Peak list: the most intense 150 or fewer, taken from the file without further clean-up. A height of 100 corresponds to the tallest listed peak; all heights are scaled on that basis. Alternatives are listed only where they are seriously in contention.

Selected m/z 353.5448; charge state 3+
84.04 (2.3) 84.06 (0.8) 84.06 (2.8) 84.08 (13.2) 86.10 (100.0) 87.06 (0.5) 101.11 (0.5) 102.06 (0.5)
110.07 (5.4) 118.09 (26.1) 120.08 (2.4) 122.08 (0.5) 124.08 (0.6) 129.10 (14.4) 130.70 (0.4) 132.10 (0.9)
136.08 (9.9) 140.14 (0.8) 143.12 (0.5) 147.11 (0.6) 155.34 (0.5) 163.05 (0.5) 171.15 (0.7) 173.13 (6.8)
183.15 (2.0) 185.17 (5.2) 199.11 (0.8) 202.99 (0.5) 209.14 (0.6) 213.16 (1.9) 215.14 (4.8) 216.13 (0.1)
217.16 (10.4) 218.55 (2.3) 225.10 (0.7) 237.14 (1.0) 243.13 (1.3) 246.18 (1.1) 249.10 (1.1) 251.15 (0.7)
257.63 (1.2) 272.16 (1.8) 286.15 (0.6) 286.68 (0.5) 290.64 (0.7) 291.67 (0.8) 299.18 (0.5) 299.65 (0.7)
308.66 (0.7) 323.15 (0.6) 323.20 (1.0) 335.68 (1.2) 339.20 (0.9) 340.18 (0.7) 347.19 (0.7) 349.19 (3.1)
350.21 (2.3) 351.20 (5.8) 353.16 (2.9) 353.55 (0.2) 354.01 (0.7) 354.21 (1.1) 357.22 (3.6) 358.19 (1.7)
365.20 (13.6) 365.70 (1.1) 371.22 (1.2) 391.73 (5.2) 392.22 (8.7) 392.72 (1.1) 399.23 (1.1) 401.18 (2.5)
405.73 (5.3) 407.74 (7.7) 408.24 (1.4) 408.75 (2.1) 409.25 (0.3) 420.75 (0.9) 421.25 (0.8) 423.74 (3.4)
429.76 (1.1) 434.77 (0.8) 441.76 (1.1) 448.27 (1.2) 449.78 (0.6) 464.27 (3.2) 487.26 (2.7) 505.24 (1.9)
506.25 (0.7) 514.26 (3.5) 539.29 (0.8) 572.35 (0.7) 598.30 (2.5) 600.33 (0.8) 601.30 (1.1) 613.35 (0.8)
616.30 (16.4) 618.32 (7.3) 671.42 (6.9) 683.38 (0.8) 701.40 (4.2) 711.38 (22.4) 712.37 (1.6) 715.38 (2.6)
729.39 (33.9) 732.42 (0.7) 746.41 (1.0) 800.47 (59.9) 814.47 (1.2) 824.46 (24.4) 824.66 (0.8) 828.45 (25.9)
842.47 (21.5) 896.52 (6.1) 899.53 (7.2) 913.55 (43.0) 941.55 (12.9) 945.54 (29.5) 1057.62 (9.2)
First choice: LERDSKIVV (99%)
PTMs: none | Elemental formula: C46H83N13O15 | Calculated monoisotopic mass: 1057.6132 Da | Explained intensity: 57% | Protein: Sorting nexin-12 (SNX12, Q9UMY4) | Position in protein: 82-90 | Species: Homo sapiens | Precursor neutral mass: 1057.613 Da
Fragment ions: immonium E-H2O (84.04), immonium K-NH3 (84.08), immonium L/I (86.10), immonium K (101.11), immonium E (102.06), y1 (118.09), internal-IV-CO (185.17), internal-IV (213.16), a2 (215.14), internal-SK (216.13), y2 (217.16), b2 (243.13), b4^2+ (257.63), internal-ER (286.15), parent^3+ (353.55), b6^2+ (365.20), b6^2+ 13C (365.70), b3 (399.23), internal-ERD (401.18), y8-H2O^2+ (464.27), b4 (514.26), b5 (601.30), a6 (701.40), b6-H2O (711.38), b6-NH3 (712.37), b6 (729.39), b7-H2O (824.46), b7 (842.47), a8 (913.55), b8 (941.55), y8 (945.54)

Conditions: Species of origin: Homo sapiens. Experimental condition: extract: MHC class I immunoprecipitated peptides. Proteolytic digestion was not part of the sample preparation. Instrument for these spectra: orbitrap.